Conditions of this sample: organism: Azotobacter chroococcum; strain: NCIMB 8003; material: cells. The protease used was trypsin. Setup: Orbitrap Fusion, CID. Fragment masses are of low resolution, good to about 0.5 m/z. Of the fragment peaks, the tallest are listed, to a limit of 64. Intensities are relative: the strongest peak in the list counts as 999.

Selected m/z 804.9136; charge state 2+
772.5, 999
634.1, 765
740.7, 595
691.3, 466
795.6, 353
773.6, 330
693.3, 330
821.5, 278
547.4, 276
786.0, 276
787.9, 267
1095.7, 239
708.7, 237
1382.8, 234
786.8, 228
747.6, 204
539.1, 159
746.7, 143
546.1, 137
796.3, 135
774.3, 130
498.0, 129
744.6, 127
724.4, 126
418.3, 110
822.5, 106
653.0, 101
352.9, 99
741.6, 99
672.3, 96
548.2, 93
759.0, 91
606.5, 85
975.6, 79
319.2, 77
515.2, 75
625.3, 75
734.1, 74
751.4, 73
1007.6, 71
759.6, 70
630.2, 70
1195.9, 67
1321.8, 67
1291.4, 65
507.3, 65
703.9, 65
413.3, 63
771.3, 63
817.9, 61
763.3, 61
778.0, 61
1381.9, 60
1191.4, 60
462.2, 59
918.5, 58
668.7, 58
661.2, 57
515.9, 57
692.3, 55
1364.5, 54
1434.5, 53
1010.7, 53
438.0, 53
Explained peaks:
  319.2 y3 +SGR
  418.3 y4 +V
  546.1 y5 +K
  693.3 y6 +F
  821.5 y7 +K
  1007.6 y9 +AD
  634.1 y12 2+ +GDS
  691.3 y13 2+ +D
  515.2 b5
  1434.5 b14
  918.5 y8-H2O
  1364.5 y13-NH3
  498.0 b5-NH3
  771.3 b8-NH3
  795.6 p-H2O 2+
  822.5 y7 isotope
Leading candidate: VQDGDSADKFKVSGR
Confidence: very strong
Also possible: n/a
Calculated monoisotopic mass: 1607.7903 Da
Mass error: +13.9 ppm
Share of listed intensity explained: 31%
Backbone bonds with an ion: 10 of 14
Neutral mass: 1607.813 Da